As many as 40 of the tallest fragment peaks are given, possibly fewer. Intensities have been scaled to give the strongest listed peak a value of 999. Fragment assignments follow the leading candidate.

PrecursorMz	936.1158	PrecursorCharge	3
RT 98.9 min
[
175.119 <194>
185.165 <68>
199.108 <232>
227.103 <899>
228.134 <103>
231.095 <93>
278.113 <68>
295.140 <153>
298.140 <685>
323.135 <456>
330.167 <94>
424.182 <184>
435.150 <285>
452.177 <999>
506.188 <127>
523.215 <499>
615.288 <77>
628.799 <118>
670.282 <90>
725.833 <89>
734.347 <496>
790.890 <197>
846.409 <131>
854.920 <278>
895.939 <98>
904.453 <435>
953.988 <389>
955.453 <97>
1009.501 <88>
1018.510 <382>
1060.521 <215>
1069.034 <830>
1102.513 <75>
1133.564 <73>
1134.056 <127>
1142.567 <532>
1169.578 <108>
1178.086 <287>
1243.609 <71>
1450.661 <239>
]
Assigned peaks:
175.119: y1
199.108: int(PE-28)
227.103: int(PE)
228.134: int(VQ)
278.113: int(YN)
295.140: a3
298.140: int(PEA)
323.135: b3
330.167: int(TEV)
424.182: a4
435.150: b4-17
452.177: b4
506.188: b5-17
523.215: b5
615.288: y4
628.799: y9(2+)
670.282: b6
725.833: y11-17(2+)
734.347: y11(2+)
790.890: y12(2+)
846.409: y13-17(2+)
854.920: y13(2+)
895.939: y14-17(2+)
904.453: y14(2+)
953.988: y15(2+)
1009.501: y16-18(2+)
1018.510: y16(2+)
1060.521: y17-17(2+)
1069.034: y17(2+)
1102.513: y8-17
1133.564: y18-18(2+)
1134.056: y18-17(2+)
1142.567: y18(2+)
1169.578: y19-17(2+)
1178.086: y19(2+)
1450.661: y11-17
Candidate peptides:
* (pyro)-QNPEAFTEVVQLPNHFSNRYYNR: high, 99%
PTMs: cyclisation to pyroglutamate on the N-terminus
Error: -0.1 ppm
Bonds covered: 13 of 22
Protein match: Stanniocalcin-1 (STC1, A0A9L0SBT2)
Protein positions: 165-187

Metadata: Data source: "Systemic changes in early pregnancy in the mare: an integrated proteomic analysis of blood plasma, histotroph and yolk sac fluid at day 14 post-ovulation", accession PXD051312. Sampled organism(s): Equus caballus. enzyme=trypsin. Fragmentation | HCD.